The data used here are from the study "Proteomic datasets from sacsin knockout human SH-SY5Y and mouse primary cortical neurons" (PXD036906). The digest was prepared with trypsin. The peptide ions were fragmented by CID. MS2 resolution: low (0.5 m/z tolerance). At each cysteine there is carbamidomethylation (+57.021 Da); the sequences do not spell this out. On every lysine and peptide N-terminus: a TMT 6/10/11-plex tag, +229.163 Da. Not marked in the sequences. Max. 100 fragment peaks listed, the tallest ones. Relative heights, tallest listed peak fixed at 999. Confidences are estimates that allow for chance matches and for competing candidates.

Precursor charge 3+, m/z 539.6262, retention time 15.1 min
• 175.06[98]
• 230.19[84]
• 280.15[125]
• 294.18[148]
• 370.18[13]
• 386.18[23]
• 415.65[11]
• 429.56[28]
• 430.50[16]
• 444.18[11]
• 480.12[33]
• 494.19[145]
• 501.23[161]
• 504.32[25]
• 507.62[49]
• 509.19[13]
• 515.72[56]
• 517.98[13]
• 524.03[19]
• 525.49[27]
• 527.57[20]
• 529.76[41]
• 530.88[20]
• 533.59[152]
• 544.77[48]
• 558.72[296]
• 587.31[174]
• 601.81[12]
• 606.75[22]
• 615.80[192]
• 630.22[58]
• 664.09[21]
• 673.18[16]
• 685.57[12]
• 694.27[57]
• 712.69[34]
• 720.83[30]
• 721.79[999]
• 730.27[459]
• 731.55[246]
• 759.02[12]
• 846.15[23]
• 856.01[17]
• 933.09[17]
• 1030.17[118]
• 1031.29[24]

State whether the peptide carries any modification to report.
No, none to report.

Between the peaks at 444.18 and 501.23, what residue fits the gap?
The peaks are 57.05 apart, matching glycine (G) with residue mass 57.02.

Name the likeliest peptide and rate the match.
KPSSEEGGPDR, probability 99%

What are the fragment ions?
- 175.06: y1
- 444.18: y4
- 501.23: y5
- 630.22: y6
- 515.72: y10^2
- 294.18: b1^2
- 386.18: b3^2
- 494.19: b5^2
- 558.72: b6^2
- 615.80: b8^2
- 721.79: b10^2
- 606.75: b8-18^2
- 587.31: b1 or b7^2
- 533.59: prec-18^3